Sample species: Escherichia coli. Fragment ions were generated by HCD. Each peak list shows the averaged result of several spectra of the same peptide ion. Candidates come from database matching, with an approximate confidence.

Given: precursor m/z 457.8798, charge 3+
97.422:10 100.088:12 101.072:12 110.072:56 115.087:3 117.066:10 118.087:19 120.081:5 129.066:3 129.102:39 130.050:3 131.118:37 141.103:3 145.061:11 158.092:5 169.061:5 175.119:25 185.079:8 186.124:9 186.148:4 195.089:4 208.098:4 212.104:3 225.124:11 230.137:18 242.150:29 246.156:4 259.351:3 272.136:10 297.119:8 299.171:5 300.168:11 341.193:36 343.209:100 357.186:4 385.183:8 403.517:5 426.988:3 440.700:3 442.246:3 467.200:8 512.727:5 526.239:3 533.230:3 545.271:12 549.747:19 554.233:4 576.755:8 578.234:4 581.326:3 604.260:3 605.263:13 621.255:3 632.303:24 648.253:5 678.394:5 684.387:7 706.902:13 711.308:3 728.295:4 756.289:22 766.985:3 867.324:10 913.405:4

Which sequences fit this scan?
I(+31.99)QGQSGHSSDPAR, 99%

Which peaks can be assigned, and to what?
y3 343.209
imm H 110.072
y1 175.119
y6 632.303
a1 118.087
y11(2+) 549.747
y12-NH3(2+) 605.263
imm Q 101.072
y5 545.271
y7(2+) 385.183
y10-NH3(2+) 512.727
y1-NH3 158.092
y2 246.156
y9 913.405

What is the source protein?
Acetylornithine deacetylase (argE, P23908), residues 189 to 201.

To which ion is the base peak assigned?
That's y3 at m/z 343.209, in other words the last 3 residues (PAR), charge 1+.